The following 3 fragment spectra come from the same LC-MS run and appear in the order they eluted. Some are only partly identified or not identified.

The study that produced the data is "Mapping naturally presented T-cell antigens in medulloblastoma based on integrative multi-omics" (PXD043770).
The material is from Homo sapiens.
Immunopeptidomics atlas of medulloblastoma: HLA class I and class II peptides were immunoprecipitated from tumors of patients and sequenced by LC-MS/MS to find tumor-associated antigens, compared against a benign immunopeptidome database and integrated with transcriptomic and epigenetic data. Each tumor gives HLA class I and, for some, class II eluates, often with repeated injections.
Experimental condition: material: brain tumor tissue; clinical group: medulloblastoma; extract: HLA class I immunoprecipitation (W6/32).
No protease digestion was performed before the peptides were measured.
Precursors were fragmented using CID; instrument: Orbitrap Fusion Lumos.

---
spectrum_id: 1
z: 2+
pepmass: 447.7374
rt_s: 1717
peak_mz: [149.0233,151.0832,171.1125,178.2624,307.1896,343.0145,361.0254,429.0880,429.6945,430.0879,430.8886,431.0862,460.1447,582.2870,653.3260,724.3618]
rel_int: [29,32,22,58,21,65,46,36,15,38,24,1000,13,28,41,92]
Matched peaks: 171.1125: b2, 582.2870: y5, 653.3260: y6, 724.3618: y7
Possible peptides: {"GIAASPEHI": "90%"}
From protein: Peroxisomal bifunctional enzyme (EHHADH, Q08426); Residues: 638-646

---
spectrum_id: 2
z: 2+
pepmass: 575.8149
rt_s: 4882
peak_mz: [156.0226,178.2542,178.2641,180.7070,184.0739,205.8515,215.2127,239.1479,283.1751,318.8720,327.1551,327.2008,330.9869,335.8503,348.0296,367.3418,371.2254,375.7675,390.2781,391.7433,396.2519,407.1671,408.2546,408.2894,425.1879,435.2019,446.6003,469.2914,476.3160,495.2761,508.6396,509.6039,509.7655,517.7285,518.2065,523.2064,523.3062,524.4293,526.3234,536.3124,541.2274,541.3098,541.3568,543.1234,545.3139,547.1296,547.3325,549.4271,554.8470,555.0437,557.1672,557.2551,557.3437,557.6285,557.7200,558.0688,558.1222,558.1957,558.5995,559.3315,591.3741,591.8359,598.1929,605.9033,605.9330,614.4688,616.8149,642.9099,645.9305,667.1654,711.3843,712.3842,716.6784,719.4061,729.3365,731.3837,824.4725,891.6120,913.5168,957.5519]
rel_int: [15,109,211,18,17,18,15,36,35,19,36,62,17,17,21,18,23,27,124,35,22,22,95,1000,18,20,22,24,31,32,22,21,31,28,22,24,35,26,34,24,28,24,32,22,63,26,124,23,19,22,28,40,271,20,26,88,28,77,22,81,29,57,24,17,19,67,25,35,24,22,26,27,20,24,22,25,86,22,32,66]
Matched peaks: -
Possible peptides: no confident match

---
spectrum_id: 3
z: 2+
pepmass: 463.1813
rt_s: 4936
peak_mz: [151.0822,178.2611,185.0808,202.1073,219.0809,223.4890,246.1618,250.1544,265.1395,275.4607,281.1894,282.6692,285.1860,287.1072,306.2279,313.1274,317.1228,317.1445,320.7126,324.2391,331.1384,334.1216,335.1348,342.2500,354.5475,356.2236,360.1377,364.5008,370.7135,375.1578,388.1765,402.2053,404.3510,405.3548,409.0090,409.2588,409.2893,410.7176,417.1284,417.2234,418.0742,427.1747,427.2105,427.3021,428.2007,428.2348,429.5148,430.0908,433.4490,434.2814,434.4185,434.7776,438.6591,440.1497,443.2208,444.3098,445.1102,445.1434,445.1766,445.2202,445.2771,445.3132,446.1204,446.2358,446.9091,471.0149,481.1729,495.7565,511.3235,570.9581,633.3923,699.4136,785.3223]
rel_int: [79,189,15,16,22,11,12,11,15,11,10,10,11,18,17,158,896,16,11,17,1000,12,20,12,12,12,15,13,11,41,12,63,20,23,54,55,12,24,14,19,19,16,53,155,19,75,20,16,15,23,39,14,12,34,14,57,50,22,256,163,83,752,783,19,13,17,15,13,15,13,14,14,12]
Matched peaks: -
Possible peptides: unknown